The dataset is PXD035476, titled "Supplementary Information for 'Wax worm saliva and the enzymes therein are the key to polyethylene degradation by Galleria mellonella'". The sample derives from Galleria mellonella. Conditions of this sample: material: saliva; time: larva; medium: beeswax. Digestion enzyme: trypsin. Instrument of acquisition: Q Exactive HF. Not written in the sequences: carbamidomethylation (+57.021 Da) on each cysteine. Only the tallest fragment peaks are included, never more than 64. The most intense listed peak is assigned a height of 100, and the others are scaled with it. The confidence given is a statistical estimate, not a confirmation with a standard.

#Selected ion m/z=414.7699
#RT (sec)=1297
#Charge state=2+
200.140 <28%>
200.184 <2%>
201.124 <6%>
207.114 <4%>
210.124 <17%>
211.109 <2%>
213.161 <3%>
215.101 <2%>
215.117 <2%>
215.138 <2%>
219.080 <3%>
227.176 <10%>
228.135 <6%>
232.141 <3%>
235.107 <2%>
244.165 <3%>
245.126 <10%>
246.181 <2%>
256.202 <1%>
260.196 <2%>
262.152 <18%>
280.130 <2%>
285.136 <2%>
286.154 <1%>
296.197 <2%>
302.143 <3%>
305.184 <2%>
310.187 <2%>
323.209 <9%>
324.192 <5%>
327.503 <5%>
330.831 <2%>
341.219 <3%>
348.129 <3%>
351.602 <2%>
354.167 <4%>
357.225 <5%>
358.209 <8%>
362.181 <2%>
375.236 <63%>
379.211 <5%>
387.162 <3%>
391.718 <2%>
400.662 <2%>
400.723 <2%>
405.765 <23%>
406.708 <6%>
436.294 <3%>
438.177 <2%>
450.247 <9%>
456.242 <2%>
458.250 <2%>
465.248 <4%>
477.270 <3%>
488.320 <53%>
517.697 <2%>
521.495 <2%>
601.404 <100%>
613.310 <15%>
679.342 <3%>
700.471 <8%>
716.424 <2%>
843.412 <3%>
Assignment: QVLILSR
Certainty: confident, 98%
Elemental formula: C37H69N11O10
Precursor mass error: +2.8 ppm
Cleavages seen: 5 of 6
Observed mass: 827.525 Da
Order not fixed by the main ion series: S6-R7
Ion assignments: y2 (262.152); y3 (375.236); y4 (488.320); y5 (601.404); y6 (700.471); b2 (228.135); b3 (341.219); y2-NH3 (245.126); y3-H2O (357.225); y3-NH3 (358.209); b2-H2O (210.124); b2-NH3 (211.109); b3-H2O (323.209); b3-NH3 (324.192); b4-H2O (436.294); a2 (200.140); precursor-H2O 2+ (405.765); internal-LS (201.124); internal-VL (213.161); internal-LI (227.176)